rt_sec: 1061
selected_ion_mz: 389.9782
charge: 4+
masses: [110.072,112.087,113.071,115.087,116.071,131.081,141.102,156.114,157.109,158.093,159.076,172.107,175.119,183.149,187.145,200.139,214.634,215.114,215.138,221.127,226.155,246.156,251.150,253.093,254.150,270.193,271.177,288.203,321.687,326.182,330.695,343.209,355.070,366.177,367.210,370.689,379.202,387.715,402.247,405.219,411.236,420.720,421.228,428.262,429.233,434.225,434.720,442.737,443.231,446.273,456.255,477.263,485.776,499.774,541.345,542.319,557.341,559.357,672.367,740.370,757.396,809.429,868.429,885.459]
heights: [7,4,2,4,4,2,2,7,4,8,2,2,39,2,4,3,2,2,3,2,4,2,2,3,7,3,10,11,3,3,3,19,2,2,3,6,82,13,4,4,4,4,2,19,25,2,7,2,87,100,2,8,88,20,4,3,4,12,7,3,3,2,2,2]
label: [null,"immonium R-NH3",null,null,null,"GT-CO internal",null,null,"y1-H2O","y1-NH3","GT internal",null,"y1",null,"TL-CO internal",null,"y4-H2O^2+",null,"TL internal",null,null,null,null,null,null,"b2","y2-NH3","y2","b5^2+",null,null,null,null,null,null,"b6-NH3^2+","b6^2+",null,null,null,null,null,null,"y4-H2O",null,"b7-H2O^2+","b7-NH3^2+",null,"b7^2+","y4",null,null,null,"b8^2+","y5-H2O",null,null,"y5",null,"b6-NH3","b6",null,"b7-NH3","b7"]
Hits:
* RLSERDQLIGTLR (99%)
Mods: none
Elemental formula: C65H117N23O21
Monoisotopic mass: 1555.8794 Da
Explained intensity: 63%
Backbone bonds with an ion: 8 of 12
Source protein: OmpA-like domain-containing protein (NITMOv2_2507, A0A0K2GD97)
Location: 238-250
Order not fixed by the main ion series: R1-L2, S3-R5, G10-T11

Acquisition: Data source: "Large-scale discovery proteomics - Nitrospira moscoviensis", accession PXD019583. Sampled organism(s): Nitrospira moscoviensis. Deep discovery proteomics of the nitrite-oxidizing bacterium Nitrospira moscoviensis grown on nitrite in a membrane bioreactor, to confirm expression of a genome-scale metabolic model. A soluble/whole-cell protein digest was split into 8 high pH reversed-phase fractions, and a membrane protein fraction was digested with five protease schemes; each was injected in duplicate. Experimental condition: strain: M-1; genome: NZ_CP011801.1; material: cells; medium: NOB mineral salts medium with nitrite; setting: membrane bioreactor, steady state; extract: membrane protein fraction (DDM solubilised). The proteins underwent trypsin digestion. Analysis was carried out on Q Exactive.